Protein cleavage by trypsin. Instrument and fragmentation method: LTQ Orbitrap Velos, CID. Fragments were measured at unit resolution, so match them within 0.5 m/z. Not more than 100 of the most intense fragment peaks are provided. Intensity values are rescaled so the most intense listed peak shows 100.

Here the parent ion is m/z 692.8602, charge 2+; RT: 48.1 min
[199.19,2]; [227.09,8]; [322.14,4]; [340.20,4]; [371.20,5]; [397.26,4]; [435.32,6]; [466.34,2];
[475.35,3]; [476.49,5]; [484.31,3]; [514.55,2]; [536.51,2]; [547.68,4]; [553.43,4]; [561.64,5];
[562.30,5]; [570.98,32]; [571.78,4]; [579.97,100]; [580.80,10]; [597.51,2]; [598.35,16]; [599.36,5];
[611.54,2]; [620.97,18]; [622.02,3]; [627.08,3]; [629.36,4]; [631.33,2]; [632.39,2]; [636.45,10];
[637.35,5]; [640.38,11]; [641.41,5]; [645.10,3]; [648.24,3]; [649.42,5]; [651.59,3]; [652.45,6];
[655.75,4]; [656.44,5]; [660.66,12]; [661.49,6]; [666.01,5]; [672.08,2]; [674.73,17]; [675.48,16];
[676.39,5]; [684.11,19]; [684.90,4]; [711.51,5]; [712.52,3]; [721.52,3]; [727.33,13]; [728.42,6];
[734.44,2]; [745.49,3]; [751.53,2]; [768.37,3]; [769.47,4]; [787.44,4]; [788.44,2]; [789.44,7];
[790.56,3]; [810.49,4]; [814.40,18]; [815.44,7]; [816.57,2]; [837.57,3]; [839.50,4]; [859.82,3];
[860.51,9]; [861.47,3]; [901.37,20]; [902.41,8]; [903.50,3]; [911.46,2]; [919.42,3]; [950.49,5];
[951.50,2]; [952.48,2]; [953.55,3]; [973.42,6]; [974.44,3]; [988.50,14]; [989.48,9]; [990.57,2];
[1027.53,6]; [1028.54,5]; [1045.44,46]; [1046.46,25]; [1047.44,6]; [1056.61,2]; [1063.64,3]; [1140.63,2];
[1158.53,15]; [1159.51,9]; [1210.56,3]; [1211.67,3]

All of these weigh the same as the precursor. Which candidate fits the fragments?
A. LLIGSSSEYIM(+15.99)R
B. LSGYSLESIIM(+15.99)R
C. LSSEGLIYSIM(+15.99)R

A, peptide LLIGSSSEYIM(+15.99)R.

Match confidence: near certain
Peaks accounted for:
199.19,a2+
227.09,b2+
340.20,b3+
397.26,b4+
435.32,y3+
466.34,b5-H2O+
484.31,b5+
570.98,y10-H2O++
579.97,y10++
598.35,y4+
599.36,y4+ iso1
636.45,y11++
640.38,b7-H2O+
641.41,b7-H2O+ iso1
684.11,prec-H2O++
727.33,y5+
728.42,y5+ iso1
769.47,b8-H2O+
787.44,b8+
788.44,b8+ iso1
814.40,y6+
815.44,y6+ iso1
901.37,y7+
902.41,y7+ iso1
950.49,b9+
951.50,b9+ iso1
988.50,y8+
989.48,y8+ iso1
1027.53,y9-H2O+
1045.44,y9+
1046.46,y9+ iso1
1063.64,b10+
1158.53,y10+
1159.51,y10+ iso1
1210.56,b11+
1211.67,b11+ iso1